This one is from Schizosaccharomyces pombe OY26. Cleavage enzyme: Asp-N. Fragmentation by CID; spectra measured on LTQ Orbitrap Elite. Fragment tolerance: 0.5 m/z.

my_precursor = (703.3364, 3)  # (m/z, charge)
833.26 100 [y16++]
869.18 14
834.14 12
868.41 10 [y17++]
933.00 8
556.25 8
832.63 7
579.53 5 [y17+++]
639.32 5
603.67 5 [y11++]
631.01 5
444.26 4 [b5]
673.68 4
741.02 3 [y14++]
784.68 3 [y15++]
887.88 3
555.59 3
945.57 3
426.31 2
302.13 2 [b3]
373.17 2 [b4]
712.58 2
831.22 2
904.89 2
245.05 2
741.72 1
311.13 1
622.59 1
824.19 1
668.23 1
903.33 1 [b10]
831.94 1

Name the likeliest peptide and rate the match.
DEGAAPSGFAPSFRGGFGRPQ
Estimated confidence: 99%

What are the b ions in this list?
b3, b4, b5 and b10.

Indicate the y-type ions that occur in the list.
y11, y14, y15, y16 and y17.